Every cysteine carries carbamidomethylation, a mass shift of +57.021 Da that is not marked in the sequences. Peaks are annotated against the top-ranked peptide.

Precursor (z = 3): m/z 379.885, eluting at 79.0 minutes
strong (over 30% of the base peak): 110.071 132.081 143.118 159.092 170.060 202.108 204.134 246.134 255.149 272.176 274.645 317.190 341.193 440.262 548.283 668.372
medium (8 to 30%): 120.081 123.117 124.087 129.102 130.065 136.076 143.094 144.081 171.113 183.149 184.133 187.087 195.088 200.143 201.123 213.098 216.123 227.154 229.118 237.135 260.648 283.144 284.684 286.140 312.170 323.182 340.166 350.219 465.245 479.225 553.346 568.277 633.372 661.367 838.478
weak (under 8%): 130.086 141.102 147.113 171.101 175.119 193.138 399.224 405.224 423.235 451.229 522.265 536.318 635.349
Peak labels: 341.19 is y3 | 159.09 is imm. W | 668.37 is y6 | 272.18 is a2 | 110.07 is imm. H | 204.13 is y2 | 440.26 is y4 | 838.48 is y8 | 553.35 is y5 | 286.14 is internal-GLD | 465.25 is internal-DLVH | 323.18 is y3-18 | 129.10 is y1-18 | 350.22 is internal-LVH | 423.24 is y4-17 | 399.22 is internal-IGLD | 147.11 is y1 | 536.32 is y5-17 | 171.10 is y3^2 | 130.09 is y1-17
Interpretation: WIGLDLVHGK, secure
Formula: C54H84N14O13; Monoisotopic mass: 1136.6342 Da; Explained intensity: 38%; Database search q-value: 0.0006; Protein: T-complex protein 1 subunit alpha (Tcp1, P11983); Protein positions: 485-494; Organism: Mus musculus; Observed mass: 1136.633 Da; Stretches of unproven order: W1-I2, G3-L4

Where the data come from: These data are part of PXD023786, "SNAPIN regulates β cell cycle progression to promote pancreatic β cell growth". This sample is of Mus musculus origin. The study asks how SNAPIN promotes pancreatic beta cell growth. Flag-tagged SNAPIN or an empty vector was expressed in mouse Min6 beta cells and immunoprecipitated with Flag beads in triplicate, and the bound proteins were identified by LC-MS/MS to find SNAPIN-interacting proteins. The sample: strain: Min6; material: pancreatic beta cell line cells; treatment: anti-Flag pull-down; extract: Flag immunoprecipitation eluate. The sample was digested using trypsin. Tandem mass spectra were obtained on Orbitrap Fusion Lumos by means of HCD fragmentation.